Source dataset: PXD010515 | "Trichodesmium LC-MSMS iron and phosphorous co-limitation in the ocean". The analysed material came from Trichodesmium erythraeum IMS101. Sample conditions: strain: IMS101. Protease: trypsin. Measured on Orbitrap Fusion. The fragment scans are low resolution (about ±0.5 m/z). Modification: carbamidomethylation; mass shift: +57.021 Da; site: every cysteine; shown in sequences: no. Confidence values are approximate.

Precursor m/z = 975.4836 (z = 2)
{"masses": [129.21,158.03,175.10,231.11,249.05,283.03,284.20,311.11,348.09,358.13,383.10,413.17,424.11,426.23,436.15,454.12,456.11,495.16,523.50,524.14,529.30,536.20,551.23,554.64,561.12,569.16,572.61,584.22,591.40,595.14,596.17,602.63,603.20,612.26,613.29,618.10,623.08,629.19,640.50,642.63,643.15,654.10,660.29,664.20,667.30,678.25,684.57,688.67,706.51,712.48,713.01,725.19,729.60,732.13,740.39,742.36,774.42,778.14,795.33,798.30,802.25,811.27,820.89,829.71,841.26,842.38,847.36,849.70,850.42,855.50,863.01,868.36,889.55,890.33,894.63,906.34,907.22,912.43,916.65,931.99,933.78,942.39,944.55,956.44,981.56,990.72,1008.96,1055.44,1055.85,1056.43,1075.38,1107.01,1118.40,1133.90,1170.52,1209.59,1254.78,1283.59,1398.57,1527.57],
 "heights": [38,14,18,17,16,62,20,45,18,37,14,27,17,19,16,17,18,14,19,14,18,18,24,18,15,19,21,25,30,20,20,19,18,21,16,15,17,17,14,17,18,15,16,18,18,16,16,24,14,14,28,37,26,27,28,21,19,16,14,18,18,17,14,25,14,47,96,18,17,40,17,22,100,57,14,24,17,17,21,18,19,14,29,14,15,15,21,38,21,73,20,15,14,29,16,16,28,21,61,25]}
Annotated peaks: a2 (283.03), y13 (1398.57), y8 (842.38), b2 (311.11), y10 (1055.44), y12 (1283.59), y1 (175.10), b5 (667.30), b3 (424.11), b10 (1209.59), y6 (654.10), y1-17 (158.03)
Putative peptide: YFIKDEVNVTSSTGSFR, probability 0.99
Mods: none | Calculated monoisotopic mass: 1948.9531 Da | Bonds covered: 9 of 16 | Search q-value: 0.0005 | Precursor neutral mass: 1948.953 Da | Residues the ladder does not order: Y1-F2, E6-V7, N8-V9, S12-F16